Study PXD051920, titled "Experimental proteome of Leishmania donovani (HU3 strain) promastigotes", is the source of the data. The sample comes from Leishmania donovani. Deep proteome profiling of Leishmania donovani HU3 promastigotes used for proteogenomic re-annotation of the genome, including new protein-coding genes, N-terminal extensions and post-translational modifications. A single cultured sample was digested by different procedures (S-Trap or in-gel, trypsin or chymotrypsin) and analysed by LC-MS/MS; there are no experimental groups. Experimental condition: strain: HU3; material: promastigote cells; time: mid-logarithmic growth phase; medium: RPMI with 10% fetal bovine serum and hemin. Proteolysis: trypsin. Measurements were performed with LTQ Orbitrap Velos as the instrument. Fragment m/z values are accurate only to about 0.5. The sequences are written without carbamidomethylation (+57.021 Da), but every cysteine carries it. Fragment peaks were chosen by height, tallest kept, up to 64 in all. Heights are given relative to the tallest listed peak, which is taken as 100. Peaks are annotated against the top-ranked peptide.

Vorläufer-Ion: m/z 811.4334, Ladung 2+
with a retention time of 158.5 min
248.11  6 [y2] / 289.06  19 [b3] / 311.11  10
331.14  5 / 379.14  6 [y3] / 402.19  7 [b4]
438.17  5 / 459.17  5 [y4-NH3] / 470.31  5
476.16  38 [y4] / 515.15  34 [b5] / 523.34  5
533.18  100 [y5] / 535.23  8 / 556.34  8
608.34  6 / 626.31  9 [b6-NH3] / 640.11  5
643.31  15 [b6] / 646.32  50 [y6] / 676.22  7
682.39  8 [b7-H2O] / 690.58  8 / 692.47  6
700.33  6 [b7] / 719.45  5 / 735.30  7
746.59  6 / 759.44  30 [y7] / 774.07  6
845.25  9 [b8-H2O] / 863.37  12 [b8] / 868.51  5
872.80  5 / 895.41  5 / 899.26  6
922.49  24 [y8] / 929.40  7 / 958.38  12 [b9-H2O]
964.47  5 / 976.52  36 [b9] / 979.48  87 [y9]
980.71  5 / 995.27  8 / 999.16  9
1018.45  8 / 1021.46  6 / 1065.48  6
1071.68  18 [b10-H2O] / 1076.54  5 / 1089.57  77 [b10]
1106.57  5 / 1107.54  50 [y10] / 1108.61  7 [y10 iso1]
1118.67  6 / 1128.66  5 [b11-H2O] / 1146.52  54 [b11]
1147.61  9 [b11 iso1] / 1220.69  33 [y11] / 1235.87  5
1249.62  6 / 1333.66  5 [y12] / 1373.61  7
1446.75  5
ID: AGCILQGYLLGPMTK, 0.99
PTMs: only the fixed ones
Formula: C72H120N18O20S2
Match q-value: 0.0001
Order not shown by the fragments: A1-C3, T14-K15